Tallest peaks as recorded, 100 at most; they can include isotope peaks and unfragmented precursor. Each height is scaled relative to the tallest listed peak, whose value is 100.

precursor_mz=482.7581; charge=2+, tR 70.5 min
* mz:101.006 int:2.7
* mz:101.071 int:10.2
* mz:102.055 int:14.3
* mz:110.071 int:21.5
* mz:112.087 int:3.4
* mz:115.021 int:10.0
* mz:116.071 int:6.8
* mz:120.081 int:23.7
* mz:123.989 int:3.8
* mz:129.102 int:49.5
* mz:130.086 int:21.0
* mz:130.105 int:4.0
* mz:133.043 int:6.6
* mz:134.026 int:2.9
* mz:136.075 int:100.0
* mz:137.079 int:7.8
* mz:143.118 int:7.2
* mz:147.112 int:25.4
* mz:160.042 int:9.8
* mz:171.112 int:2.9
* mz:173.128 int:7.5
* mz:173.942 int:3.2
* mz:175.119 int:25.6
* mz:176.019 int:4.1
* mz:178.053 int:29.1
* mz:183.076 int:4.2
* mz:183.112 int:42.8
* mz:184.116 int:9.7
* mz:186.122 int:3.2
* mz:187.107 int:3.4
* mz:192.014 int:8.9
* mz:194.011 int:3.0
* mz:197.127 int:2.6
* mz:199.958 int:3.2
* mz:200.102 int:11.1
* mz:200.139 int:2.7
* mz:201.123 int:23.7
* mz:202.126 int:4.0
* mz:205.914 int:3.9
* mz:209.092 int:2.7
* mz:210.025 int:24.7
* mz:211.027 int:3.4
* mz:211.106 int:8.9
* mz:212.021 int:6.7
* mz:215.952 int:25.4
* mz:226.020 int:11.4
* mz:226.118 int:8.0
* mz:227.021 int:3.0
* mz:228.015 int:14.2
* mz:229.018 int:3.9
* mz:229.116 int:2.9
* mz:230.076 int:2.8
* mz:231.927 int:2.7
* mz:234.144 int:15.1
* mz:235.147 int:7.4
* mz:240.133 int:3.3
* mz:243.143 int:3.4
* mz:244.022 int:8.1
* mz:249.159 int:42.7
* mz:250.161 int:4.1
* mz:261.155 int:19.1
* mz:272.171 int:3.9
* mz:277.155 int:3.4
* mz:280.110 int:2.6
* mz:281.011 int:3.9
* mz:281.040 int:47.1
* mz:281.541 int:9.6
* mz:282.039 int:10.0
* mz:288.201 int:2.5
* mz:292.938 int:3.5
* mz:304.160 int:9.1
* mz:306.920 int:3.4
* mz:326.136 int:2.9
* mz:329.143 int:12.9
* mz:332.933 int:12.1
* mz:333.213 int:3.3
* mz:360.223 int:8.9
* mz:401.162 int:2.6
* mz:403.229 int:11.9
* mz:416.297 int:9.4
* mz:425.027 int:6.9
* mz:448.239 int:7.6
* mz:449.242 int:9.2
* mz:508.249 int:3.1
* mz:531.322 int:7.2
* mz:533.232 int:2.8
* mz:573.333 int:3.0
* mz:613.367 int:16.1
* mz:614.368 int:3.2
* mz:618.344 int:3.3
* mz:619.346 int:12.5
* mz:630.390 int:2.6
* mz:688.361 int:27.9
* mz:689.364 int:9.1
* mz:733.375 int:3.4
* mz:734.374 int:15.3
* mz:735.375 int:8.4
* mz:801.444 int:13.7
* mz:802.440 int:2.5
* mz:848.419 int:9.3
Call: YLDNVVNK
Probability correct: 99%
Mods: none | Chemical formula: C43H69N11O14 | Theoretical neutral mass: 963.5025 Da | Precursor error: -0.9 ppm | Precursor neutral mass: 963.502 Da | Order not fixed by the main ion series: N4-V5
Ion assignments: 129.10 [y1-H2O], 130.09 [y1-NH3], 130.11 [y1-H2O M+1], 136.08 [imm(Y)], 137.08 [imm(Y) M+1], 147.11 [y1], 243.14 [y2-H2O], 249.16 [a2], 250.16 [a2 M+1], 261.16 [y2], 277.16 [b2], 329.14 [internal DNV], 360.22 [y3], 573.33 [y5], 688.36 [y6], 689.36 [y6 M+1], 801.44 [y7]

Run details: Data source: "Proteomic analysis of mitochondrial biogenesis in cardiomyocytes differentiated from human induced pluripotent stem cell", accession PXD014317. The study's record names Homo sapiens and Mus musculus. Sample conditions: material: heart; time: neonatal (postnatal day 1); extract: mitochondria-enriched protein extract. The digest was prepared with trypsin. MS used: Q Exactive.